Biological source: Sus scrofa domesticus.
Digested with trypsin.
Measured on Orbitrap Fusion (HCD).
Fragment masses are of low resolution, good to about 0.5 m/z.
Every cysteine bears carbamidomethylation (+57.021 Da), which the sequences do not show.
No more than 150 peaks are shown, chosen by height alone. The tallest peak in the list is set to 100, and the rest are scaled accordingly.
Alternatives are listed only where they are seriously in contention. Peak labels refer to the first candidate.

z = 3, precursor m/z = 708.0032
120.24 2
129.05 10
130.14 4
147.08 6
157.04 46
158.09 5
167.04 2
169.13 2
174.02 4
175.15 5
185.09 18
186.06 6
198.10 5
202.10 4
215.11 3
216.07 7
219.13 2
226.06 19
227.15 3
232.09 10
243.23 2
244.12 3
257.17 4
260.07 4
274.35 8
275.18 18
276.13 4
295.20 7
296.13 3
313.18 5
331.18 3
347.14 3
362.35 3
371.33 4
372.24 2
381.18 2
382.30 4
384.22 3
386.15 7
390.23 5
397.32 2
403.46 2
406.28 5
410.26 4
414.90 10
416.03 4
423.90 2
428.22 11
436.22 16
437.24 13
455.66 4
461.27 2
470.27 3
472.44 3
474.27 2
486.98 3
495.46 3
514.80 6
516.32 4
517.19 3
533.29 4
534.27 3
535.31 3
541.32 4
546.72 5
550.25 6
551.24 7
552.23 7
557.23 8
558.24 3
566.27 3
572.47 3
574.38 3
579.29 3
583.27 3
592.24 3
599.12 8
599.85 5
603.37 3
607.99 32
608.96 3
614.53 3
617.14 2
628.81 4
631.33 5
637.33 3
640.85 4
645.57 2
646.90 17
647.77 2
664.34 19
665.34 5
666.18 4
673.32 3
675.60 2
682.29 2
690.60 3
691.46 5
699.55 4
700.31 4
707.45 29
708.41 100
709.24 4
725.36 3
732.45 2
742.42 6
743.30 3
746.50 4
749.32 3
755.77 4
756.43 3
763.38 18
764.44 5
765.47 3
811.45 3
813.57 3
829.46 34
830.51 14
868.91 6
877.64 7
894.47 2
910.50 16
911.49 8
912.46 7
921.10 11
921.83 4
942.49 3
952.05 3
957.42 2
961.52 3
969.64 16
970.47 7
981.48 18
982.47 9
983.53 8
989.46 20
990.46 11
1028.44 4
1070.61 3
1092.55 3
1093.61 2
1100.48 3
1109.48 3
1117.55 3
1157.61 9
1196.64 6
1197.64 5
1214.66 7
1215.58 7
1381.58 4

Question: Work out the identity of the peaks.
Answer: 147.08 is y1 +K | 275.18 is y2 +K | 390.23 is y3 +D | 550.25 is y4 +C | 664.34 is y5 +N | 763.38 is y6 +V | 910.50 is y7 +F | 981.48 is y8 +A | 1109.48 is y9 +Q | 1196.64 is y10 +S | 599.12 is y10++ | 1381.58 is y12 +GQ | 691.46 is y12++ | 755.77 is y13++ +E | 877.64 is y15++ +QD | 921.10 is y16++ +S | 969.64 is y17++ +P | 646.90 is y17+++ | 185.09 is b2 +AL | 257.17 is y2-H2O | 533.29 is y4-NH3 | 157.04 is a2 | 665.34 is y5 isotope | 764.44 is y6 isotope | 911.49 is y7 isotope | 982.47 is y8 isotope | 1197.64 is y10 isotope

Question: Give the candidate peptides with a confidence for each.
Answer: ALPSQDEGQSQAFVNCDKK
Confidence: 0.99

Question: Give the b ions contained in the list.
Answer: b2.

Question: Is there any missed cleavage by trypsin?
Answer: Count: 1. Location: after K18.

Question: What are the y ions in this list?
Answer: y1, y2, y3, y4, y5, y6, y7, y8, y9, y10, y12, y13, y15, y16 and y17.

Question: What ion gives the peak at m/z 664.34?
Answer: The signal at m/z 664.34 corresponds to y5, namely the last 5 residues (NCDKK), charge 1+.